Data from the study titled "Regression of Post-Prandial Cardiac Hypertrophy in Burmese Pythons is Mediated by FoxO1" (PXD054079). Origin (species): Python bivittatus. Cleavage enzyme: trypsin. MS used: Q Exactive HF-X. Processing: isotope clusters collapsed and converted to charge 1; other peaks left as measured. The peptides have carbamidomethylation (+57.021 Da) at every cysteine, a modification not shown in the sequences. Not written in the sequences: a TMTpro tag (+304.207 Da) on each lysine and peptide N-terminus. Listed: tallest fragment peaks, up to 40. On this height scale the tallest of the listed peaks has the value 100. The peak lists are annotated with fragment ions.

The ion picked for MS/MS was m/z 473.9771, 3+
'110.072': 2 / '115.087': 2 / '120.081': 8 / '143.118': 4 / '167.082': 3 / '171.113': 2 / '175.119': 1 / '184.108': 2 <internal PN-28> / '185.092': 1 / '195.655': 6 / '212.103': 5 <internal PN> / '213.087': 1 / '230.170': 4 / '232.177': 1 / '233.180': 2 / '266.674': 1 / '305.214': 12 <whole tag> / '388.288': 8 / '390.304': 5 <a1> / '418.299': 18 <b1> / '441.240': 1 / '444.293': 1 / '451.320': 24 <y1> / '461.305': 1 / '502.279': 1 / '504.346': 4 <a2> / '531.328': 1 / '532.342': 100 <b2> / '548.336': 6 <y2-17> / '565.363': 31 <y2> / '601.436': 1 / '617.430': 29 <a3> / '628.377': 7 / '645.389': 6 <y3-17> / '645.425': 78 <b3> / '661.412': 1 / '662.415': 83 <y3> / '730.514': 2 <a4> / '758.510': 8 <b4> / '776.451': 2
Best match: INLIPNK (99%)
Monoisotopic mass: 1418.9106 Da; Precursor error: -0.8 ppm; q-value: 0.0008; Protein's organism: Python bivittatus; Order not shown by the fragments: none